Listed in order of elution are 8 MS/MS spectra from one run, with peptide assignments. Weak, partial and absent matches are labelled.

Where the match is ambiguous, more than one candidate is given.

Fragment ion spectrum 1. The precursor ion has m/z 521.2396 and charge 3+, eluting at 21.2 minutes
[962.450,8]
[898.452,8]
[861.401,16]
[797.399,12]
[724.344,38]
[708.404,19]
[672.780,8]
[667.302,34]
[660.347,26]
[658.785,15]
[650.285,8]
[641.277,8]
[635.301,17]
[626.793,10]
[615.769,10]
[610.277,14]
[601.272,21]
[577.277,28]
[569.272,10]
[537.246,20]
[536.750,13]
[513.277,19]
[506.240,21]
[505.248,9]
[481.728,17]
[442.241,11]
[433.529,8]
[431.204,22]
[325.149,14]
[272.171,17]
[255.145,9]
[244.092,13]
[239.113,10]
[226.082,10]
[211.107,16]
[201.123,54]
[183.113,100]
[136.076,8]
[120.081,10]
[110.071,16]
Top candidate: EVNEQTHFASM[+15.9949]PR
Assignment confidence: very high, 99%
Elemental formula: C65H100N20O23S
Error: -1.4 ppm
Precursor neutral mass: 1560.697 Da
Annotation: 201.123: a2, 724.344: y6, 667.302: y11++, 577.277: y5, 660.347: y6-CH4SO, 431.204: y7++, 506.240: y4, 601.272: y10-H2O++, 537.246: y9-NH3++, 513.277: y5-CH4SO, 635.301: y11-CH4SO++, 272.171: y2, 481.728: y8++, 211.107: b2-H2O, 861.401: y7, 110.071: imm. H, 658.785: y11-NH3++, 325.149: b3-H2O, 610.277: y10++, 536.750: y9-H2O++, 244.092: int(NE), 797.399: y7-CH4SO, 442.241: y4-CH4SO, 120.081: imm. F, 239.113: int(TH), 226.082: int(NE-H2O), 255.145: y2-NH3, 962.450: y8, 898.452: y8-CH4SO

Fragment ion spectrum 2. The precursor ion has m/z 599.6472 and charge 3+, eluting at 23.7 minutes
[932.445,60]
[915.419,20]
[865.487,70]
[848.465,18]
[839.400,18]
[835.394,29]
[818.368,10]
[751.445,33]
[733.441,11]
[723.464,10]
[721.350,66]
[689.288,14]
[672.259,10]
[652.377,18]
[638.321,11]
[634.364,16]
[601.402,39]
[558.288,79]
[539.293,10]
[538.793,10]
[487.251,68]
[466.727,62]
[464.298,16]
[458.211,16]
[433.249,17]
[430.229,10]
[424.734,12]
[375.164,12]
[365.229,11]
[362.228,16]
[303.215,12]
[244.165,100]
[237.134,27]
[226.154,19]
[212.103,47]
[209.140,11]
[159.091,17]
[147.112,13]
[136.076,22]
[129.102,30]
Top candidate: KVHVSTVNPNYAGGEPK
Assignment confidence: very high, 99%
Elemental formula: C79H125N23O25
Error: -1.1 ppm
Precursor neutral mass: 1795.920 Da
Annotation: 244.165: y2, 558.288: y6, 865.487: b8, 487.251: y5, 721.350: y7, 466.727: y9++, 932.445: y9, 212.103: int(NP), 751.445: b7, 129.102: y1-H2O, 835.394: y8, 237.134: int(VH), 136.076: imm. Y, 915.419: y9-NH3, 226.154: y2-H2O, 652.377: b6, 848.465: b8-NH3, 433.249: b8++, 464.298: b4, 458.211: y9-NH3++, 634.364: b6-H2O, 147.112: y1, 424.734: b8-NH3++, 375.164: int(PNY), 365.229: b3, 733.441: b7-H2O, 209.140: int(VH-CO), 430.229: y4, 818.368: y8-NH3, 539.293: b10++ isotope, 538.793: b10++

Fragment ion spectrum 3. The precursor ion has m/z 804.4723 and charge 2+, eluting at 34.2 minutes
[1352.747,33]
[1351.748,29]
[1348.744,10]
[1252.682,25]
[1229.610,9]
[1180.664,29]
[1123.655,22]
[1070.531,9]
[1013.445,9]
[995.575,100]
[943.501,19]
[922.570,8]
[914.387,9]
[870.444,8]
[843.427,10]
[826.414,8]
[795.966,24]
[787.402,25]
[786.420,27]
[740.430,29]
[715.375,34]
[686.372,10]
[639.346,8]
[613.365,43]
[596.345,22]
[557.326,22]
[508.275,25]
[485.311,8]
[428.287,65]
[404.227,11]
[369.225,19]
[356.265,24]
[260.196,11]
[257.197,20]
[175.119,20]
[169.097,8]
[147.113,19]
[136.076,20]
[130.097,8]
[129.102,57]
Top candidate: KKVEQPVIEEPALK
Assignment confidence: very high, 99%
Elemental formula: C73H126N18O22
Error: +0.4 ppm
Precursor neutral mass: 1606.930 Da
Annotation: 995.575: y9, 428.287: y4, 129.102: y1-H2O, 613.365: b5, 1352.747: y12 isotope, 1180.664: b10, 740.430: y13++, 1351.748: y12, 1252.682: y11, 795.966: precursor-NH3++, 356.265: b3, 596.345: b5-NH3, 557.326: y5, 257.197: b2, 147.113: y1, 260.196: y2, 686.372: y6, 1348.744: b12, 485.311: b4, 169.097: int(PA), 922.570: b8

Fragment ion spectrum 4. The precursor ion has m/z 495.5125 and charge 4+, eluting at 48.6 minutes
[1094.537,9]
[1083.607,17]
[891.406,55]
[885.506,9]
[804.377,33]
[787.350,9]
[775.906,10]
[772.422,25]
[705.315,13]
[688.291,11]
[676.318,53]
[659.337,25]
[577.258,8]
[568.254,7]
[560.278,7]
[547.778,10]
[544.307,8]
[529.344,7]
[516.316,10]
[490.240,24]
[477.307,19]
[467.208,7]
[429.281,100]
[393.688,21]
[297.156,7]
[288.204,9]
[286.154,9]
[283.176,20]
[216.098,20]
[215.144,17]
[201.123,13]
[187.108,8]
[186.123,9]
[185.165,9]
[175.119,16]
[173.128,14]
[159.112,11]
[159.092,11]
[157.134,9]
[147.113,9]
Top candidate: LSQTPTHMPTILDDPGKK
Assignment confidence: high, 90%
Elemental formula: C86H143N23O28S
Error: +0.8 ppm
Precursor neutral mass: 1978.021 Da
Annotation: 429.281: y4, 772.422: y7, 659.337: y6, 283.176: int(PGK), 1083.607: y10, 215.144: y4++, 173.128: a2, 201.123: b2, 547.778: b10++, 885.506: y8, 147.113: y1, 1094.537: b10, 544.307: y5, 467.208: int(PTHM)

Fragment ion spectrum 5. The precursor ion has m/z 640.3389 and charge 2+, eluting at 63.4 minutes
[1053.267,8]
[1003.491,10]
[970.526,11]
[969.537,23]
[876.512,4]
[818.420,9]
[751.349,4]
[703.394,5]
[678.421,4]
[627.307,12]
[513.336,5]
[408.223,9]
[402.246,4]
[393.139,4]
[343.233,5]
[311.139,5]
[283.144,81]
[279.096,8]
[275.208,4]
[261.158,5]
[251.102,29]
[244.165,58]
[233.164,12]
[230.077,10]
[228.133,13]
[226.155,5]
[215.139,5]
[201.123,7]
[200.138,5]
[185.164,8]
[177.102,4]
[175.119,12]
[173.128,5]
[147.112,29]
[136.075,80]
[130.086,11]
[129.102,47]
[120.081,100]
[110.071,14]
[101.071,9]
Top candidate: FYNN[+0.9840]VQGLVPK
Assignment confidence: low, 40%
Other possibilities: FYN[+0.9840]NVQGLVPK [low, 40%]; FYNNVQ[+0.9840]GLVPK [very low, 15%]
The site of the modification is ambiguous.
Precursor neutral mass: 1278.663 Da
Annotation (top candidate): 120.081: imm. F, 283.144: a2, 136.075: imm. Y, 244.165: y2, 129.102: y1-H2O, 147.112: y1, 969.537: y9, 228.133: int(VQ), 130.086: y1-NH3, 230.077: int(NN[+0.9840]), 101.071: imm. Q, 513.336: y5, 343.233: y3, 311.139: b2, 200.138: int(VQ-CO), 226.155: y2-H2O, 393.139: int(YNN[+0.9840])

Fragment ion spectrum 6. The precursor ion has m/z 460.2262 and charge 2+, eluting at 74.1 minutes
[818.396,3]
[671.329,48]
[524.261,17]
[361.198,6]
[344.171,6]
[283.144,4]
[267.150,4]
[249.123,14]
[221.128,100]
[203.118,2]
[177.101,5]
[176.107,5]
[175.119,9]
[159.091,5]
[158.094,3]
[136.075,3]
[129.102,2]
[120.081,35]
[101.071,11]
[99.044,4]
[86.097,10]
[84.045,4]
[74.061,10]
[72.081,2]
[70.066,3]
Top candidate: TFFYWR
Assignment confidence: very high, 99%
Elemental formula: C48H58N10O9
Error: -1.1 ppm
Precursor neutral mass: 918.438 Da
Annotation: 221.128: a2, 671.329: y4, 120.081: imm. F, 524.261: y3, 249.123: b2, 74.061: a1, 175.119: y1, 361.198: y2, 344.171: y2-NH3, 159.091: imm. W, 136.075: imm. Y, 818.396: y5, 158.094: y1-NH3

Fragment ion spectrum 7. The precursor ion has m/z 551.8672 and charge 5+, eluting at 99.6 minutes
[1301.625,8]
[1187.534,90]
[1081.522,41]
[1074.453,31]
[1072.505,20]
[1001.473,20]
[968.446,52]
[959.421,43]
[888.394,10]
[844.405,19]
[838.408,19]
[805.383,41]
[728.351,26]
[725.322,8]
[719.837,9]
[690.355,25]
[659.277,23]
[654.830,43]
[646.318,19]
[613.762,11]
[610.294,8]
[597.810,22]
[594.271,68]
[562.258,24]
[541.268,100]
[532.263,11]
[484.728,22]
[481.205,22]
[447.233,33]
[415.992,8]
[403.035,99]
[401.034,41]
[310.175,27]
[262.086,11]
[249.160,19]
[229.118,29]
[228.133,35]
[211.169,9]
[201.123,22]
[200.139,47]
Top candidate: LDDIHPFYADLM[+15.9949]NILYDKDHYK
Assignment confidence: very high, 99%
Elemental formula: C127H183N29O38S
Error: -0.1 ppm
Precursor neutral mass: 2754.300 Da
Annotation: 541.268: y8++, 1187.534: b10, 594.271: b10++, 968.446: y7, 200.139: int(NI-CO), 654.830: y10++, 805.383: y6, 1081.522: y8, 228.133: int(NI), 447.233: y3, 229.118: b2, 310.175: y2, 728.351: y11++, 690.355: y5, 562.258: y4, 597.810: y9++, 481.205: int(DDIH), 201.123: a2, 484.728: y7++, 1072.505: b9, 1001.473: b8, 838.408: b7, 646.318: y10-NH3++, 262.086: int(M[+15.9949]N), 532.263: y8-H2O++, 719.837: y11-NH3++

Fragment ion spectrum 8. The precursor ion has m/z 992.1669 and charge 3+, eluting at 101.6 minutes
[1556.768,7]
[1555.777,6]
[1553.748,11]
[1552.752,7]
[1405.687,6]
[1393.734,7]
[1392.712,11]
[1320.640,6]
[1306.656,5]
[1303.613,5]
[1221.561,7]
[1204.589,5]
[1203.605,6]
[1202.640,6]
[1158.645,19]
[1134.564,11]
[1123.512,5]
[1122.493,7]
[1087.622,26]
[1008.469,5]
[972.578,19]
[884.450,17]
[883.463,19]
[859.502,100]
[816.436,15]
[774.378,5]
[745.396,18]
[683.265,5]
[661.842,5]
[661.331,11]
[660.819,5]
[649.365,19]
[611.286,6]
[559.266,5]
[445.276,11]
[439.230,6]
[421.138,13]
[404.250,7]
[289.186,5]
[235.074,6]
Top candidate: ITENTSQYQGVVVYSM[+15.9949]ADIPLGFGVAAK
Assignment confidence: high, 90%
Elemental formula: C133H208N32O43S
Error: -0.2 ppm
Precursor neutral mass: 2973.479 Da
Annotation: 859.502: y9, 1087.622: y11, 649.365: y7, 972.578: y10, 1158.645: y12, 421.138: int(SM[+15.9949]AD), 1392.712: y14, 445.276: y5, 1556.768: y15 isotope, 1122.493: b10, 1221.561: b11, 1555.777: y15, 235.074: int(SM[+15.9949]), 1320.640: b12, 1303.613: b12-NH3, 559.266: b5, 289.186: y3

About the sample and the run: Taxon: Homo sapiens. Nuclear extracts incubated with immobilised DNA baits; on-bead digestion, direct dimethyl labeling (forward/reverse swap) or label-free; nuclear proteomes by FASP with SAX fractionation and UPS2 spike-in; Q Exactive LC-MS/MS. Sample conditions: method: label-free. The enzyme used for digestion was trypsin. Fragmentation used: HCD.